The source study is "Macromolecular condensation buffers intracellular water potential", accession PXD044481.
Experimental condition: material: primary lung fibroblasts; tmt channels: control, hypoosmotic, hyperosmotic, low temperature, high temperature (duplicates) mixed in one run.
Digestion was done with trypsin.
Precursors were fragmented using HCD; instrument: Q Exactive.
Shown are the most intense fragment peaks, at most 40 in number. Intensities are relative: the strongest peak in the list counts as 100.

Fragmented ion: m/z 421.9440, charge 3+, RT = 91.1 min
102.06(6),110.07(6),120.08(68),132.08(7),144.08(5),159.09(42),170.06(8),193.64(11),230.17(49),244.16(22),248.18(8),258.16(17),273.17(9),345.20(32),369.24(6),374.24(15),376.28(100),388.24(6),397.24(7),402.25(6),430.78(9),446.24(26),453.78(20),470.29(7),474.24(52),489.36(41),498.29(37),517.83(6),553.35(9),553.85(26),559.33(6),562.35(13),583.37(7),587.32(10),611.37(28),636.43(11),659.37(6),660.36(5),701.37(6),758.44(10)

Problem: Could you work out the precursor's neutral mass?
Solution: By the relation M = (m/z − 1.00728) × 3, M is 1262.810 Da.

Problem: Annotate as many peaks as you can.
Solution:
376.28  y1 +K[TMT6plex]
489.36  y2 +L
636.43  y3 +F
388.24  b5++
611.37  b4-NH3
758.44  b5-NH3
120.08  imm F
230.17  whole tag

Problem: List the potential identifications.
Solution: NK[TMT6plex]VGFLK[TMT6plex] (probable)

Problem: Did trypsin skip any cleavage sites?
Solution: 1 missed: after K2.